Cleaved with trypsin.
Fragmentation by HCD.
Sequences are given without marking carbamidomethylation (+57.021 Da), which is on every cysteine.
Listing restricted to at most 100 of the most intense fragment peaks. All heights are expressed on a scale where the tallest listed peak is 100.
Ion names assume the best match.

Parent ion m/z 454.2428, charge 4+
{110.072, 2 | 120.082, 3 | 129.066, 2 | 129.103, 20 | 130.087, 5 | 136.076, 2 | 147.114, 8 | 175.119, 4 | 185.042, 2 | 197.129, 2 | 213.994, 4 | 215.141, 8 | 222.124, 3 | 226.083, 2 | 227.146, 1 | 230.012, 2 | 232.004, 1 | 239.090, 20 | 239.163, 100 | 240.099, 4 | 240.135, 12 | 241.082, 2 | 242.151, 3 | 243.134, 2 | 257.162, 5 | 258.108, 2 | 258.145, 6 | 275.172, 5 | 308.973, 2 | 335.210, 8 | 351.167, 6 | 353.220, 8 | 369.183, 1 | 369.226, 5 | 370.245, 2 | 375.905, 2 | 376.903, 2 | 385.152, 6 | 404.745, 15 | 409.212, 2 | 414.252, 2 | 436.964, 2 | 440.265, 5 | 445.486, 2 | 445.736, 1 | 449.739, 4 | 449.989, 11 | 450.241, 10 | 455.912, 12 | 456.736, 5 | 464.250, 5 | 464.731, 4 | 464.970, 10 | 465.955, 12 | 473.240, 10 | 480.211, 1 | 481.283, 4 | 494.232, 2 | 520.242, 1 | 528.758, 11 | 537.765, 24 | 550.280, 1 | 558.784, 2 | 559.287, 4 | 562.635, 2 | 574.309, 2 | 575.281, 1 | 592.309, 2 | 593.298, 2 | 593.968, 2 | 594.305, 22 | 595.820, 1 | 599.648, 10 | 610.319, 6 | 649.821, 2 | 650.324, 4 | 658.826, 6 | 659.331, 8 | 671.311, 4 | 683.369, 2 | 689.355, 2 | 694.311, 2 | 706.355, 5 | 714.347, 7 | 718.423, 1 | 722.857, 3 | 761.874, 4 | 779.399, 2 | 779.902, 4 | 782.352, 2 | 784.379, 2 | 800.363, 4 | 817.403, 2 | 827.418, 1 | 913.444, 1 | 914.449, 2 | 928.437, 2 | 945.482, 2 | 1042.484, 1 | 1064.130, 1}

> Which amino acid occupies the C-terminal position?
Lysine, symbol K.

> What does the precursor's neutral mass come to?
Take the m/z, subtract 1.00728, multiply what remains by 4, and you get 1812.942 Da.

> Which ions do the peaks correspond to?
m/z 147.114: y1
m/z 275.172: y2
m/z 689.355: y5
m/z 409.212: y6 2+
m/z 945.482: y7
m/z 473.240: y7 2+
m/z 537.765: y8 2+
m/z 594.305: y9 2+
m/z 658.826: y10 2+
m/z 722.857: y11 2+
m/z 779.399: y12 2+
m/z 562.635: y13 3+
m/z 257.162: b2
m/z 370.245: b3
m/z 129.103: y1-H2O
m/z 130.087: y1-NH3
m/z 258.145: y2-NH3
m/z 464.731: y7-NH3 2+
m/z 528.758: y8-H2O 2+
m/z 649.821: y10-H2O 2+
m/z 714.347: y11-NH3 2+
m/z 240.135: b2-NH3
m/z 353.220: b3-NH3
m/z 481.283: b4-NH3
m/z 610.319: b5-NH3
m/z 761.874: b12-NH3 2+
m/z 449.739: precursor-H2O 4+
m/z 449.989: precursor-NH3 4+
m/z 450.241: precursor-NH3 4+ isotope
m/z 659.331: y10 2+ isotope

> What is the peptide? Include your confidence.
* QKLQELEQQREEQK (firm)

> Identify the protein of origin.
A-kinase anchor protein 17A (AKAP17A, Q02040), residues 276 to 289.

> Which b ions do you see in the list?
b2 and b3.

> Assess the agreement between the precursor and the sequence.
Theoretical m/z 454.2405; mass error +5.0 ppm.